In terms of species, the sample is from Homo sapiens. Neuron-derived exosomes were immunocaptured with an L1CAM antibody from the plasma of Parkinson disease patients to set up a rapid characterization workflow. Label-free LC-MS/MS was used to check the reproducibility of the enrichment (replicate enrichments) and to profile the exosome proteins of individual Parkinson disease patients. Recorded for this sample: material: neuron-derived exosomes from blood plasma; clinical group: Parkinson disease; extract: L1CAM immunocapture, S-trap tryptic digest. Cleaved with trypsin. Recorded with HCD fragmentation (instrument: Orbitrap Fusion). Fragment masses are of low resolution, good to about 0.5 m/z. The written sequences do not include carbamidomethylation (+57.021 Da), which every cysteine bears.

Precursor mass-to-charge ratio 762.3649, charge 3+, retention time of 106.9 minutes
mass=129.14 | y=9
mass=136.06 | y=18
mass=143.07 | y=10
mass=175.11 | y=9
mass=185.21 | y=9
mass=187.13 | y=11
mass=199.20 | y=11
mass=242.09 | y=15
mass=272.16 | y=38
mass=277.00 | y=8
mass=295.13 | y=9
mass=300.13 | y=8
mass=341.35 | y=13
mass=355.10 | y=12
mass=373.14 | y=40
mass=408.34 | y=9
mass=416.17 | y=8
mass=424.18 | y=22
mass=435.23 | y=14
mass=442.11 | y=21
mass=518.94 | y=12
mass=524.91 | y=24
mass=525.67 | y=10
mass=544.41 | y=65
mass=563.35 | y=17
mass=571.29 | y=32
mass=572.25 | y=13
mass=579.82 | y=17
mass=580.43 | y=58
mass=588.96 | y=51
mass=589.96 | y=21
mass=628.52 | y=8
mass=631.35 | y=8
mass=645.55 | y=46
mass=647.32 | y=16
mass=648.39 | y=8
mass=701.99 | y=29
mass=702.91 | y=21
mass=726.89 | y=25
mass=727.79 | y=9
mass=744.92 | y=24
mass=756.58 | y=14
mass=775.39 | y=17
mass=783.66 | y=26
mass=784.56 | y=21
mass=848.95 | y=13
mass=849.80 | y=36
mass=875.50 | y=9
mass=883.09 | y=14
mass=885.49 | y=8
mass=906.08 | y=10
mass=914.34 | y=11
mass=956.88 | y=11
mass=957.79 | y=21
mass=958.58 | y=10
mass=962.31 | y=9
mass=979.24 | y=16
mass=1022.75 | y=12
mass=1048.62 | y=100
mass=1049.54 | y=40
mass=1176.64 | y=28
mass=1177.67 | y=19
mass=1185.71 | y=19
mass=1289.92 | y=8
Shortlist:
* [Formyl]-GGETSEMYLIQPDSSVKPYR | 85%
* other | 15%
Modified residues: formylation on the N-terminus; Calculated monoisotopic mass: 2284.0682 Da; Cleavages seen: 12 of 19; Taxon: Homo sapiens
Assigned peaks: 1048.62 y9 | 588.96 y10 2+ | 645.55 y11 2+ | 1049.54 y9 M+1 | 373.14 b4 | 272.16 b3 | 571.29 b6-H2O | 701.99 y12 2+ | 1176.64 y10 | 783.66 y13 2+ | 524.91 y9 2+ | 442.11 b5-H2O or b8 2+ | 1177.67 y10 M+1 | 136.06 Y immonium | 563.35 y4 | 579.82 y10-H2O 2+ | 756.58 precursor-H2O 3+ | 435.23 y3 | 848.95 y14 2+ | 572.25 b6-H2O M+1 | 355.10 b4-H2O | 956.88 y16 2+ | 143.07 b2 | 175.11 y1 | 1289.92 y11